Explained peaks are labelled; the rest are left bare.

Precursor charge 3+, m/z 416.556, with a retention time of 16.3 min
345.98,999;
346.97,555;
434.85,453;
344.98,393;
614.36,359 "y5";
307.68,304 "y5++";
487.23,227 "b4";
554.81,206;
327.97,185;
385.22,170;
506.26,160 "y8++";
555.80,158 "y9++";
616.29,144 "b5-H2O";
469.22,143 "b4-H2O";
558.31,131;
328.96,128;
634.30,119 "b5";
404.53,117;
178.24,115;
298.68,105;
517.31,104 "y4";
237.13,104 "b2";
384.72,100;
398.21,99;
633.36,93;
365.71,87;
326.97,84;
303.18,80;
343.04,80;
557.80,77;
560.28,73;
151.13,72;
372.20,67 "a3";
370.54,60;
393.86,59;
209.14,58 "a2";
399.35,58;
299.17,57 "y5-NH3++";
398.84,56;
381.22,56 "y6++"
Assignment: HVYSFPNKQK
Reliability: 0.99
Alternatives: none
PTMs: none
Chemical formula: C58H86N16O15
Calculated mass: 1246.6459 Da
Residues the ladder does not order: Y3-S4, N7-K10

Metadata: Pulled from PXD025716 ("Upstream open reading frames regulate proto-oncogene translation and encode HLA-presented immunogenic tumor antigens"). This one is from Homo sapiens. Sample conditions: material: CD34-enriched hematopoietic progenitor cells from mobilized blood; clinical group: benign (no hematological malignancy); extract: HLA class I peptides (W6/32 immunoaffinity); method: nano-LC-MS/MS, Orbitrap Fusion Lumos, CID, positive. These peptides were analyzed without prior protease digestion. How were the ions fragmented? By CID.